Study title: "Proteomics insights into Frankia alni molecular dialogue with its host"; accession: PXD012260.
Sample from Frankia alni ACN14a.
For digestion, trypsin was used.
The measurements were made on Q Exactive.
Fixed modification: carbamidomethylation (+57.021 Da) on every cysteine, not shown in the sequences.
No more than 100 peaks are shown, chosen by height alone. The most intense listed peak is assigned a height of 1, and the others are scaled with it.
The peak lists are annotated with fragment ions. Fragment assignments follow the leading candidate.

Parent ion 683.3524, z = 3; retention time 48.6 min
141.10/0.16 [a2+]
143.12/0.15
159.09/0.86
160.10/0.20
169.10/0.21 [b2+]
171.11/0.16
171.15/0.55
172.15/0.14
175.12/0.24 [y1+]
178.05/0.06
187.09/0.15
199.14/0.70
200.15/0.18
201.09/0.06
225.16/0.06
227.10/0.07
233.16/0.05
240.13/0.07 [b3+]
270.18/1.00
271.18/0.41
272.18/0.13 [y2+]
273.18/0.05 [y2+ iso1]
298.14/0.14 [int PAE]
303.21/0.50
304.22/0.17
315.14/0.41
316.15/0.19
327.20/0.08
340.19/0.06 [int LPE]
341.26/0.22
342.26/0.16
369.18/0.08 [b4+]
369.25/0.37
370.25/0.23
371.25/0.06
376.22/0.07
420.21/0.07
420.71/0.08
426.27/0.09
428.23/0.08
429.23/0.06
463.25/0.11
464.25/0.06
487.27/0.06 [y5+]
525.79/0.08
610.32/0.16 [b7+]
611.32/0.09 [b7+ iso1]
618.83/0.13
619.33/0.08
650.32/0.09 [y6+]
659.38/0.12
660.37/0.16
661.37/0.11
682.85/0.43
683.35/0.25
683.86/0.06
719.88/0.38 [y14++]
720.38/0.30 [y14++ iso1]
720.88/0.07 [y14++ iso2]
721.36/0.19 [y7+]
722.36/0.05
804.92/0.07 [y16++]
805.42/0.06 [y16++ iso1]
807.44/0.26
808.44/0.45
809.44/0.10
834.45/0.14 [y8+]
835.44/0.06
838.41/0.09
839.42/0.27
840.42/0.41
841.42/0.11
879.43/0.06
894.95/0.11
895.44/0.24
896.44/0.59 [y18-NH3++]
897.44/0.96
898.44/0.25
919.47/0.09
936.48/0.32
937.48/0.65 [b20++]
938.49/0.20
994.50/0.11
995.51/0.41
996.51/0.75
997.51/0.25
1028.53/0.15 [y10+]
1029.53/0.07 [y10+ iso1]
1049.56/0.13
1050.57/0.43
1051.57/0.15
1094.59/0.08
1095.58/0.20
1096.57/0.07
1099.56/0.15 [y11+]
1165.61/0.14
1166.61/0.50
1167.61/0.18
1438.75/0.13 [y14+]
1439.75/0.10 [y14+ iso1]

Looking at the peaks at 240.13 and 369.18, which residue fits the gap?
The residue mass of glutamate (E) is 129.04, which matches the gap of 129.05.

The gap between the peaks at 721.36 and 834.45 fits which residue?
The gap amounts to 113.09; the matching residue is leucine or isoleucine (L/I) at residue mass 113.08.

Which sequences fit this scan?
APAEAGLPELAGHLAYGASPR
Confidence in the match: 90%
Lower-ranked matches: -
Likely also present: VVAVVGPMFSGATK, charge 2, m/z 681.88; its peaks: b2+ 199.14, b3+ 270.18, b4+ 369.25, y4+ 376.22, y5+ 463.25, y8+ 838.41, y10+ 994.50